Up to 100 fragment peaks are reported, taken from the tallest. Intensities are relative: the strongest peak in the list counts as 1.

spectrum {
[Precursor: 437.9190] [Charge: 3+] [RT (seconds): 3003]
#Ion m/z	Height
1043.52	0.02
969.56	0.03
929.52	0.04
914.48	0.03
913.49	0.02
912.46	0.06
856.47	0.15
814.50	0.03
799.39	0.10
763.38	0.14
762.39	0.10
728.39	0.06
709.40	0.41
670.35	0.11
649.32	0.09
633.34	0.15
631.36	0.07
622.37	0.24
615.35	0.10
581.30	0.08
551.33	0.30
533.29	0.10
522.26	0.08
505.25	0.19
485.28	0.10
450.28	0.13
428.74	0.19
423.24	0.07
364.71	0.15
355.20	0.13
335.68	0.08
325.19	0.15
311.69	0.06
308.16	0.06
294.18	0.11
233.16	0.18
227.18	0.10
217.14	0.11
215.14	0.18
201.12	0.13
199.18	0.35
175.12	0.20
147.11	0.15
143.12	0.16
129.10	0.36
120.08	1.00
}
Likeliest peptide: QTLLFSATFRK, probability 0.99
Modifications: none
Formula: C61H98N16O16
Calculated mass: 1310.7347 Da
Species: Mus musculus
Residues whose order the peaks leave open: Q1-L3, F9-R10
What each peak is: imm(F) 120.08 | y6 709.40 | y1-18 129.10 | internal LL-28 199.18 | y4 551.33 | y5 622.37 | y7(2+) 428.74 | internal TL 215.14 | y7 856.47 | y1 147.11 | b3-18 325.19 | y6(2+) 355.20 | y3 450.28 | internal LL 227.18 | y8(2+) 485.28 | y5(2+) 311.69 | y8 969.56

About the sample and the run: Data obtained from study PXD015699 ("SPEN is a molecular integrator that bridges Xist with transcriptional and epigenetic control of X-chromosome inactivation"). Source organism: Mus musculus. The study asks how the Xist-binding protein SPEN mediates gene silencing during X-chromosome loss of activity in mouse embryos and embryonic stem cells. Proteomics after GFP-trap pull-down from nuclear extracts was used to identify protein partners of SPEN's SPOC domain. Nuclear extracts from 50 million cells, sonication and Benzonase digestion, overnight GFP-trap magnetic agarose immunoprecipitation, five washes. Sample details: material: nuclear extract; extract: GFP-trap immunoprecipitate. The sample was digested using trypsin. For these measurements the instrument was Q Exactive HF-X and fragmentation was done by HCD.